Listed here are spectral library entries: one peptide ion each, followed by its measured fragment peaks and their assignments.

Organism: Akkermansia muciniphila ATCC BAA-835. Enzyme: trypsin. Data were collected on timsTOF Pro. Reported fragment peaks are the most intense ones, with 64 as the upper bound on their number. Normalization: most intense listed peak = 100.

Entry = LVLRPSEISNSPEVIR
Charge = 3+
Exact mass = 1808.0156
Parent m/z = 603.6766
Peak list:
289.117   5.2
387.270   12.6 <y(3)>
398.242   15.8 <b(7)++>
408.225   3.8
441.288   3.4
482.341   9.1 <b(4)>
489.779   3.5 <b(9)-NH3++>
489.799   3.5
516.312   14.1 <y(4)>
527.297   4.1
534.276   7.0
576.316   4.0
583.312   12.5
591.284   4.2
597.310   11.0
598.004   23.2 <parent-NH3+++>
609.301   19.2
613.303   3.3
613.364   100.0 <y(5)>
624.346   6.9
666.428   3.8 <b(6)>
682.382   7.1 <y(6)-H2O>
696.406   4.6
700.395   49.3 <y(6)>
708.361   5.6
712.851   8.3
741.385   3.8
760.345   4.6
765.419   3.8
767.472   6.0 <a(7)>
783.436   7.4
784.836   3.4
795.468   75.1 <b(7)>
796.425   13.9 <y(7)-H2O>
797.390   4.6
797.413   4.8 <y(7)-NH3>
799.411   4.4
814.438   27.3 <y(7)>
840.958   5.3
880.544   15.9
882.514   3.3
884.442   9.5 <y(8)-NH3>
901.464   26.5 <y(8)>
908.555   46.7 <b(8)>
909.539   5.4
995.582   36.6 <b(9)>
1091.617   15.9 <b(10)-H2O>
1109.629   21.2 <b(10)>
1151.628   8.8
1178.638   7.4 <b(11)-H2O>
1196.657   24.5 <b(11)>
1309.686   20.7
1424.699   13.5
1424.709   19.0
1579.841   37.9 <y(14)-NH3>
1596.866   45.8 <y(14)>
1608.826   11.0
1659.878   7.0
1695.938   11.4 <y(15)>
1772.989   7.7
1790.908   19.1
1790.996   43.8
1809.011   4.9 <parent>
1809.782   4.9
Estimated confidence: 99%

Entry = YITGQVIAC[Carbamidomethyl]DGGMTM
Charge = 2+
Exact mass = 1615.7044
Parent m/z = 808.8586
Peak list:
251.103   10.7 <y(2)>
298.214   9.2
347.167   7.4
386.204   13.8
460.248   15.3
499.289   12.2
515.296   7.8
528.302   6.2
543.240   12.0
560.264   16.6
563.276   15.3 <b(5)>
570.238   46.2
570.321   7.3
573.337   10.8
581.265   6.1
584.328   7.7
588.260   81.3
592.181   8.4
592.203   6.4
611.213   13.2 <y(6)>
612.333   9.4
622.185   7.7
649.337   9.9
661.333   8.6
662.348   32.7 <b(6)>
668.396   9.6
703.891   6.2
707.389   6.2
747.440   7.8 <a(7)>
757.418   6.3 <b(7)-H2O>
761.419   21.1
771.247   20.4 <y(7)>
775.429   26.7 <b(7)>
801.372   7.7
810.462   11.4
824.271   10.3 <y(8)-H2O>
827.387   6.9
837.397   6.0
842.280   24.3 <y(8)>
844.279   14.3
898.432   6.1
906.458   6.7
930.491   8.7
937.357   8.9 <y(9)-H2O>
952.515   10.5
955.368   18.6 <y(9)>
968.506   6.1
1004.518   11.7
1029.584   24.4
1116.618   7.8
1235.562   11.8
1235.582   9.8 <b(12)>
1318.631   30.8
1411.699   9.6
1414.780   52.6
1431.715   18.1
1467.648   21.8 <b(14)>
1597.811   18.8
1598.694   36.4
1614.751   38.9
1614.943   7.7
1615.837   100.0
1618.676   14.0
1618.854   52.4
Estimated confidence: 99%

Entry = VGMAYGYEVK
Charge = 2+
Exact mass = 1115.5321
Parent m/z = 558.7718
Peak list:
218.148   2.5
235.109   4.1 <int AY>
246.183   2.4 <y(2)>
260.104   6.7 <int GMA>
288.141   20.8 <b(3)>
295.117   2.5
312.180   2.2
325.198   2.3
330.172   8.2
332.188   2.4
350.133   6.6 <int GYE>
355.169   2.7
357.213   9.5 <y(3)-H2O>
359.175   3.6 <b(4)>
361.168   2.3
375.224   9.1 <y(3)>
379.690   3.5 <y(6)++>
400.268   5.4
406.186   2.8
423.168   2.2 <int GMAY>
444.274   2.3
449.199   6.6
455.193   5.1 <int AYGY>
472.207   6.2 <y(8)-NH3++>
485.201   2.4
494.235   2.6
499.335   3.5
513.195   9.4 <int YGYE>
522.232   4.4 <b(5)>
524.221   4.0
534.769   2.7
538.287   12.3 <y(4)>
551.265   2.3
566.279   2.4
567.225   3.4
567.256   4.9
584.234   4.1
584.280   13.4
595.305   58.6 <y(5)>
612.260   8.2
613.418   9.1
642.258   2.8
675.331   4.4
683.306   4.0
732.364   8.0
743.457   12.2
758.368   100.0 <y(6)>
772.298   7.3
789.419   3.2
815.348   2.3
829.404   88.5 <y(7)>
844.367   2.5
845.450   4.4
856.550   4.0
858.531   2.7
871.371   2.7 <b(8)>
917.443   2.7
960.395   2.7
960.444   31.2 <y(8)>
1004.501   2.3
1017.463   57.1 <y(9)>
1018.440   2.8
1097.613   11.3
1116.621   10.3
Estimated confidence: 99%

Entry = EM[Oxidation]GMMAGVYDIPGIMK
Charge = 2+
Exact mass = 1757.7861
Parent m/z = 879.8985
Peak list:
259.072   4.5 <b(2)-H2O>
260.059   4.2
278.144   5.3
279.084   2.3
302.151   2.3 <int GIM>
316.094   15.8 <b(3)-H2O>
332.144   4.5
334.107   19.0 <b(3)>
368.181   2.4
371.132   20.1
371.143   8.8
379.177   3.1
389.152   5.4
430.150   2.7
435.264   2.5
447.135   20.3 <b(4)-H2O>
456.187   2.8
463.157   2.4
465.146   13.7 <b(4)>
502.173   5.7
520.186   9.4
537.181   7.1
545.290   6.3
545.309   71.8 <y(5)>
567.786   3.4
578.173   21.5 <b(5)-H2O>
596.179   5.0 <b(5)>
598.183   3.2
628.825   2.7
631.339   2.6
639.234   2.8
644.268   3.4
649.217   10.4 <b(6)-H2O>
651.213   7.6
651.342   2.5
658.393   13.1 <y(6)>
665.330   2.5
667.226   17.1 <b(6)>
694.259   2.5
706.219   8.5
706.242   3.3 <b(7)-H2O>
710.295   2.4
717.900   3.6
724.242   3.5 <b(7)>
731.288   2.7
733.960   4.3
741.850   2.8 <y(14)++>
759.298   3.9
765.380   2.8
795.312   4.1 <a(8)>
805.296   10.4 <b(8)-H2O>
822.368   3.7
823.303   11.3 <b(8)>
824.321   2.9
848.394   5.5
848.882   3.8
936.482   26.9 <y(8)>
968.371   2.6 <b(9)-H2O>
1083.377   2.5 <b(10)-H2O>
1092.573   19.3 <y(10)>
1163.611   6.8 <y(11)>
1166.613   2.6
1757.846   14.8
1758.783   100.0 <parent>
Estimated confidence: 99%

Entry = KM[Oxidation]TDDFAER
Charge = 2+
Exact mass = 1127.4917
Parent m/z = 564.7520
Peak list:
522.264   3.8 <y(4)>
523.749   1.2
524.240   3.3
547.232   1.4
555.742   5.7 <parent-H2O++>
607.240   2.1 <b(5)>
637.291   4.6 <y(5)>
752.321   4.7 <y(6)>
835.346   2.1 <y(7)-H2O>
853.367   9.0 <y(7)>
936.399   5.8 <y(8)-CH4SO>
1000.399   3.3 <y(8)>
1064.499   24.1
1110.472   11.6
1127.546   3.0
1128.442   1.8
1128.495   100.0 <parent>
Estimated confidence: 99%

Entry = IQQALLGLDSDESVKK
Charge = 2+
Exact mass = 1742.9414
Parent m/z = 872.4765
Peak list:
242.150   1.8 <b(2)>
311.137   1.3
356.157   1.0
370.208   4.2 <b(3)>
396.227   1.3
424.222   2.1 <b(4)-NH3>
441.242   4.5 <b(4)>
526.331   1.3 <a(5)>
537.303   2.2 <b(5)-NH3>
554.328   9.1 <b(5)>
590.349   1.6 <y(5)>
649.388   2.1
667.411   5.6 <b(6)>
724.432   1.7 <b(7)>
792.407   2.7 <y(7)>
907.434   2.7 <y(8)>
1020.517   2.1 <y(9)>
1077.538   4.8 <y(10)>
1190.622   3.1 <y(11)>
1502.805   7.7 <y(14)>
1614.834   2.5
1630.859   3.6 <y(15)>
1726.923   2.5
1743.944   100.0 <parent>
Estimated confidence: 99%